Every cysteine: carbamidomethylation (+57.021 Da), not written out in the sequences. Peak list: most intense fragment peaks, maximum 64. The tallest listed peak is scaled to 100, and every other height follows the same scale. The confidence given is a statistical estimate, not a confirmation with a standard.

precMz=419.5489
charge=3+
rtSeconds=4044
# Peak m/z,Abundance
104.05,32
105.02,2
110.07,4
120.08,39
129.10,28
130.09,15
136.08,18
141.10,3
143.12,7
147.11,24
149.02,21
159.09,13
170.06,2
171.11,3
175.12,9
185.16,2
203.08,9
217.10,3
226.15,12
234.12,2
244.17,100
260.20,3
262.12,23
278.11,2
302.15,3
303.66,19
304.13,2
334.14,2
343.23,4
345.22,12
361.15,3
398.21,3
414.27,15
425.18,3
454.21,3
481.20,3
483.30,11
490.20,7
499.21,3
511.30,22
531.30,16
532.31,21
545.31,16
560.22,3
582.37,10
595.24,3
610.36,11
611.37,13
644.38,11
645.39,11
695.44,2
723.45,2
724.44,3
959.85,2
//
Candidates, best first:
1. FNYTSVMAVPK, probability 0.99
Mass error: -1.8 ppm
Matched intensity: 60%
Protein: Large ribosomal subunit protein uL5 (rplE, Q8DS25)
Residues: 21-31
Neutral mass: 1255.625 Da
Order not shown by the fragments: F1-N2, T4-S5
Matched peaks:
244.17	y2
120.08	imm(F)
104.05	imm(M)
129.10	y1-H2O
147.11	y1
262.12	b2
136.08	imm(Y)
545.31	y5
130.09	y1-NH3
414.27	y4
226.15	y2-H2O
644.38	y6
203.08	int(MA)
143.12	int(AV-CO)
343.23	y3
425.18	b3
595.24	b5-H2O
171.11	int(AV)
302.15	int(VMA)
278.11	int(NY)
234.12	a2
Probable co-eluting peptide: RGPSLVIWGIR, charge 3, m/z 418.59; its peaks: y1 175.12, y3 345.22, b4 398.21, b5 511.30, y4 531.30, b6 610.36, b7 723.45

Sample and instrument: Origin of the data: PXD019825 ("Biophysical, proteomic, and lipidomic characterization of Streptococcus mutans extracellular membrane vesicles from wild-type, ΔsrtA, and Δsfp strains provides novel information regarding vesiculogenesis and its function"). Sample from Streptococcus mutans serotype C. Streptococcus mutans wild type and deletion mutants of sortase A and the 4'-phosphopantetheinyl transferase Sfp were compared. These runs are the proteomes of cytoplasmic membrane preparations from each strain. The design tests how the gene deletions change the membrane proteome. Conditions of this sample: material: cytoplasmic membrane; medium: Terleckyj defined medium; genotype: wild type. Proteins were subjected to digestion with trypsin. The measurements were made on Q Exactive HF.